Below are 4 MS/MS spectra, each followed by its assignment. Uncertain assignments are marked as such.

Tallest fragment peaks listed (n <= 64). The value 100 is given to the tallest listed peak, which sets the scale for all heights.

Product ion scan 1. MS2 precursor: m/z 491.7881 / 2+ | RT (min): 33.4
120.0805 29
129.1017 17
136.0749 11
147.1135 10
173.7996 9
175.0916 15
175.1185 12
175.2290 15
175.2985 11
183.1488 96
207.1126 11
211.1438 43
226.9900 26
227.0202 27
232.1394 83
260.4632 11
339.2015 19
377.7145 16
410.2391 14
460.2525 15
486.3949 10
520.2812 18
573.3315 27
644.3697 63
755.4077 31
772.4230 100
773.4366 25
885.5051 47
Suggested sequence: PLQALLDGR
Conf.: confident, 99%
Molecular formula: C43H75N13O13 | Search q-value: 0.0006 | Taxon: Homo sapiens
Labelled peaks: 175.1185 -> y1 | 232.1394 -> y2 | 460.2525 -> y4 | 573.3315 -> y5 | 644.3697 -> y6 | 772.4230 -> y7 | 885.5051 -> y8 | 211.1438 -> b2 | 339.2015 -> b3 | 410.2391 -> b4 | 755.4077 -> y7-NH3 | 377.7145 -> y7-H2O 2+ | 183.1488 -> a2

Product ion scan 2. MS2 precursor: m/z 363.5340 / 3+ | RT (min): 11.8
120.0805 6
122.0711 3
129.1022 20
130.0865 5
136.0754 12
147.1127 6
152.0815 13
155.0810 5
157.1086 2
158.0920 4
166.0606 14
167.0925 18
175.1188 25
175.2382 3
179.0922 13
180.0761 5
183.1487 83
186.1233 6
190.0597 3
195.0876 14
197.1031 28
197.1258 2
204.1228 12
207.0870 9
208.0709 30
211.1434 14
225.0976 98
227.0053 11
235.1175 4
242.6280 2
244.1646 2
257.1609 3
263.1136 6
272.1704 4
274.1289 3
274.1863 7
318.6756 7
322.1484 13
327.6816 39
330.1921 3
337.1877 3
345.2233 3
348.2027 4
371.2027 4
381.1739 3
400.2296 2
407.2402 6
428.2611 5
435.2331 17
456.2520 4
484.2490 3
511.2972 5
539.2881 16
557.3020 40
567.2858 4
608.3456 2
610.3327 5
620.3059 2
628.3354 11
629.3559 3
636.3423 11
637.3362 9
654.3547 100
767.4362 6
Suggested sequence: SHPLPET(-h2o)AVR
Conf.: probable, 85%
Next best: SHPLPE(-h2o)TAVR (unlikely, 5%)
Positional isomers that this scan does not fully resolve.
Molecular formula: C48H77N15O14 | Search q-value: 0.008 | Taxon: Homo sapiens
Labelled peaks (best match): 175.1188 -> y1 | 274.1863 -> y2 | 345.2233 -> y3 | 428.2611 -> y4 | 557.3020 -> y5 | 654.3547 -> y6 | 327.6816 -> y6 2+ | 767.4362 -> y7 | 225.0976 -> b2 | 322.1484 -> b3 | 435.2331 -> b4 | 157.1086 -> y1-H2O | 158.0920 -> y1-NH3 | 257.1609 -> y2-NH3 | 539.2881 -> y5-H2O | 636.3423 -> y6-H2O | 318.6756 -> y6-H2O 2+ | 207.0870 -> b2-H2O | 197.1031 -> a2 | 407.2402 -> a4 | 155.0810 -> internal-T(-h2o)A | 183.1487 -> internal-PL-CO | 211.1434 -> internal-PL | 235.1175 -> internal-HP | 348.2027 -> internal-HPL | 381.1739 -> internal-PET(-h2o)A

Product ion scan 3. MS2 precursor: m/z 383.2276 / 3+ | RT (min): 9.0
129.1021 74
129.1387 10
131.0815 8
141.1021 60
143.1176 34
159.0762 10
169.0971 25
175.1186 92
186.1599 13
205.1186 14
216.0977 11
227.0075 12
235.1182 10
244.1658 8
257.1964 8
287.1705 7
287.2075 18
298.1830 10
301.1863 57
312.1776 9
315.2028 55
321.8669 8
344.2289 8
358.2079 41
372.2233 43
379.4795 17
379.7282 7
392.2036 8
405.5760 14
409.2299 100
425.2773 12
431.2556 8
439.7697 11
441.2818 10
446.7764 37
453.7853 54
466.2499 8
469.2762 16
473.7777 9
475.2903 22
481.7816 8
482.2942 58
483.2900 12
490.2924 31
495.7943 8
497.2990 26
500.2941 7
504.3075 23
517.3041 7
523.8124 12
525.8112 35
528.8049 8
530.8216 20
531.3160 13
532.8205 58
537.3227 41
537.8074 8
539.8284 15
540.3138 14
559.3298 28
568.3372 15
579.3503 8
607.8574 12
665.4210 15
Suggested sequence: PATGGVKKPHR
Conf.: confident, 99%
Molecular formula: C50H86N18O13 | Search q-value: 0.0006
Labelled peaks: 175.1186 -> y1 | 312.1776 -> y2 | 409.2299 -> y3 | 205.1186 -> y3 2+ | 537.3227 -> y4 | 665.4210 -> y5 | 439.7697 -> y8 2+ | 490.2924 -> y9 2+ | 525.8112 -> y10 2+ | 169.0971 -> b2 | 392.2036 -> y3-NH3 | 431.2556 -> y8-NH3 2+ | 481.7816 -> y9-NH3 2+ | 141.1021 -> a2 | 216.0977 -> internal-TGG

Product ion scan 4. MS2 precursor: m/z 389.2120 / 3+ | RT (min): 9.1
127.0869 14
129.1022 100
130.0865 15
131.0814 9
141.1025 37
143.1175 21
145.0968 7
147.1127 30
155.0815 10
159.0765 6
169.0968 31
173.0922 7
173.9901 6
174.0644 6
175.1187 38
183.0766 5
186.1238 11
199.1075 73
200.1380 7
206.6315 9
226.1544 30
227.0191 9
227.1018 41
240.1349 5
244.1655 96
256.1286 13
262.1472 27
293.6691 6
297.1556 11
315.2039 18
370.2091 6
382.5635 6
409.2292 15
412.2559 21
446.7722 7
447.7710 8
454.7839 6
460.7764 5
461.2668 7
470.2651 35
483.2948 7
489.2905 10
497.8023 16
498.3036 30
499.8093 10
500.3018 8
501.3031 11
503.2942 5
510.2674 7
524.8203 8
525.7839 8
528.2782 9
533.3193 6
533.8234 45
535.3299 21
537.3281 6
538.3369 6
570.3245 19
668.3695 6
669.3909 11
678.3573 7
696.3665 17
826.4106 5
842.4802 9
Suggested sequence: PEPSK(cam)SAPAPK
Conf.: likely, 75%
Next best: another sequence or form (unlikely, 25%)
Labelled peaks: 147.1127 -> y1 | 244.1655 -> y2 | 315.2039 -> y3 | 412.2559 -> y4 | 206.6315 -> y4 2+ | 483.2948 -> y5 | 570.3245 -> y6 | 842.4802 -> y8 | 470.2651 -> y9 2+ | 227.1018 -> b2 | 510.2674 -> b10 2+ | 129.1022 -> y1-H2O | 130.0865 -> y1-NH3 | 226.1544 -> y2-H2O | 461.2668 -> y9-H2O 2+ | 525.7839 -> y10-H2O 2+ | 199.1075 -> a2 | 240.1349 -> internal-APA | 256.1286 -> internal-SAP | 370.2091 -> internal-PSK(cam) | 528.2782 -> internal-PSK(cam)SA

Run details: Sample species: Homo sapiens. The sample: treatment: bait: KAT6A-P300 fusion. Proteolytic enzyme: trypsin. Spectra from Orbitrap Exploris 480, fragmentation method HCD.